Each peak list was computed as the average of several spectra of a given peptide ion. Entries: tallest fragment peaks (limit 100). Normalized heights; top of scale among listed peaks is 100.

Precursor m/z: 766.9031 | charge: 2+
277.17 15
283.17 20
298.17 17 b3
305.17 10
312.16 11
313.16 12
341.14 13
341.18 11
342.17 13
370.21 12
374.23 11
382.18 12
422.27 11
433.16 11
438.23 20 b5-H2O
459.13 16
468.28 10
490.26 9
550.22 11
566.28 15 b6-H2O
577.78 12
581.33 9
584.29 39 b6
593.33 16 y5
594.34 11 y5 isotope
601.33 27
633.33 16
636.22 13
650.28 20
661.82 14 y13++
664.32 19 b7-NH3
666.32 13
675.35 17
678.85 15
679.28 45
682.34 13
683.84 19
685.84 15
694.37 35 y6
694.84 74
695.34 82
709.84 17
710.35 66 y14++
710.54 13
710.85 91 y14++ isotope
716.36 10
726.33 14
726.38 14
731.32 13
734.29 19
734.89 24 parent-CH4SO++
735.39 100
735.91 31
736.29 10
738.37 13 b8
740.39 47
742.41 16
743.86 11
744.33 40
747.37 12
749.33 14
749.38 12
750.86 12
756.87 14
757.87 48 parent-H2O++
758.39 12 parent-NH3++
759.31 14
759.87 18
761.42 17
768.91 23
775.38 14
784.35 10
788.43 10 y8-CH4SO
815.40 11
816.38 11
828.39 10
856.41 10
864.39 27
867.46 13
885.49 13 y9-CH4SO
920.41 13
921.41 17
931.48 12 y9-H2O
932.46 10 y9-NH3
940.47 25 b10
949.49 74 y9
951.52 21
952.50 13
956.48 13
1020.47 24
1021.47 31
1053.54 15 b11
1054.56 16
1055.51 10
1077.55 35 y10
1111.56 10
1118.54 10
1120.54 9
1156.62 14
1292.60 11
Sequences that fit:
1. IPSGTQPGTTLVM(ox)SK, probability 99%
PTMs: oxidation on M13
Theoretical neutral mass: 1531.7916 Da
Share of listed intensity explained: 31%
Cleavages seen: 9 of 14
Residues the ladder does not order: G4-T5, P7-G8, V12-K15

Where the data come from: The sample is from Zea mays. Acquired with CID fragmentation.